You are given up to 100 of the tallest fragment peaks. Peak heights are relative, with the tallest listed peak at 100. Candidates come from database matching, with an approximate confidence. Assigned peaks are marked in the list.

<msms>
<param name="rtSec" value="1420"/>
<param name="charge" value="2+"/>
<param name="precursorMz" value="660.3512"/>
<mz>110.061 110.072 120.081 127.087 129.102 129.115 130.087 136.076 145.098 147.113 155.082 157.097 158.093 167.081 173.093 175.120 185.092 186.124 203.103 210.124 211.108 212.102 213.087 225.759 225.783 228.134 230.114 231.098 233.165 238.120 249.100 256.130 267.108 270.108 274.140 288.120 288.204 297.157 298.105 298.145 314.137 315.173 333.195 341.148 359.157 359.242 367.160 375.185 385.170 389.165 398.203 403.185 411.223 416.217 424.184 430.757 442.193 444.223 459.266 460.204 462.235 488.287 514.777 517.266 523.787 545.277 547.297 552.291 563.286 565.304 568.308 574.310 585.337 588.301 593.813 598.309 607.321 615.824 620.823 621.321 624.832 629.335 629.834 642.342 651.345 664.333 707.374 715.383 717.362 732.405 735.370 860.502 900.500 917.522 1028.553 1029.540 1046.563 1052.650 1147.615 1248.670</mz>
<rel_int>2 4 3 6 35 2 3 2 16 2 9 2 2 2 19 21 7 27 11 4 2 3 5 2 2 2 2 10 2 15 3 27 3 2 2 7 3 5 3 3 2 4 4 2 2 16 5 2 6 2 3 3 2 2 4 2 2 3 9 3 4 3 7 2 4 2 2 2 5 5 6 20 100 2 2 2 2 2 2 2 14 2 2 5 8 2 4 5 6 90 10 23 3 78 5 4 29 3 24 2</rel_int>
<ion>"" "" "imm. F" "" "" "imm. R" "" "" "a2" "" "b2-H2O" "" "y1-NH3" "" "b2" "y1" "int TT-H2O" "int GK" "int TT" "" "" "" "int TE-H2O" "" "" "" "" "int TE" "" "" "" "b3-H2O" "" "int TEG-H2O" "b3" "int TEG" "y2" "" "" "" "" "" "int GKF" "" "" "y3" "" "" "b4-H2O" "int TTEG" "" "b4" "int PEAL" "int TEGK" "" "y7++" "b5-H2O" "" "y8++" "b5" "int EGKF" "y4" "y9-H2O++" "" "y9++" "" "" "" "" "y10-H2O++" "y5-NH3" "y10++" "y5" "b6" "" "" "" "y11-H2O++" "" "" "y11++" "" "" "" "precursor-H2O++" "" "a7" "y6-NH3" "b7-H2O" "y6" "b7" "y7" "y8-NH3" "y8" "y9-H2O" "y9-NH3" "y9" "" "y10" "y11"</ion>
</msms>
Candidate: ATTEGKFPEALR
Posterior probability: 99%
Modified residues: none; Precursor mass error: -0.2 ppm; Cleavages seen: 11 of 11; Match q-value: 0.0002

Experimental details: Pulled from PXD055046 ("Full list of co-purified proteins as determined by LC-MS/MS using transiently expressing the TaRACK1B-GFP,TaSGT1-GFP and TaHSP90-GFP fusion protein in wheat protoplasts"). The sample derives from Triticum aestivum. Conditions of this sample: material: protoplasts; genotype: transient expression of TaSGT1-GFP; treatment: bait TaSGT1-GFP; time: 16 h after transfection; extract: immunoprecipitation eluate. Digestion was done with trypsin. Frag. method: HCD.